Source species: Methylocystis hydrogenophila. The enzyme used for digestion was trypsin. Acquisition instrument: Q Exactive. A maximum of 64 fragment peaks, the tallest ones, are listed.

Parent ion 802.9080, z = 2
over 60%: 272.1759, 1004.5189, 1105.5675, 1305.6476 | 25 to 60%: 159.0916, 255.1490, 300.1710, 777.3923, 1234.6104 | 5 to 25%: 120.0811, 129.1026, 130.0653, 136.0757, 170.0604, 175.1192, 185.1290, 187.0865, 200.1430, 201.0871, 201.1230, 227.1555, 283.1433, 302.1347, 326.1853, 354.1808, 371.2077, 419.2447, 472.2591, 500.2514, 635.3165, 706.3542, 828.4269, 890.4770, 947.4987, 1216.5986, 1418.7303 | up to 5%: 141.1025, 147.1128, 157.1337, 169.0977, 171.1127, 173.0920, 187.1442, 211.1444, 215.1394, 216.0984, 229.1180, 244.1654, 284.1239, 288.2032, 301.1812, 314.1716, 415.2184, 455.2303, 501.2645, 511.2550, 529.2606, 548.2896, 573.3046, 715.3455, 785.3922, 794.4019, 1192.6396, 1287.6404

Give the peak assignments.
175.1192 y1, 288.2032 y2, 419.2447 y3, 548.2896 y4, 635.3165 y5, 706.3542 y6, 777.3923 y7, 890.4770 y8, 947.4987 y9, 1004.5189 y10, 1105.5675 y11, 1234.6104 y12, 1305.6476 y13, 1418.7303 y14, 300.1710 b2, 371.2077 b3, 500.2514 b4, 715.3455 b7, 828.4269 b8, 1216.5986 y12-H2O, 1287.6404 y13-H2O, 272.1759 a2, 472.2591 a4, 794.4019 prec-NH3^2, 157.1337 LA-CO internal, 171.1127 GI internal, 173.0920 AE-CO internal, 185.1290 LA internal, 201.0871 AE internal, 216.0984 TGG internal, 284.1239 AET-H2O internal, 302.1347 AET internal, 314.1716 LAE internal, 415.2184 LAET internal, 159.0916 imm W

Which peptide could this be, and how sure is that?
{"WLAETGGIAASEMLR": 0.99}

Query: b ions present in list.
b2, b3, b4, b7 and b8.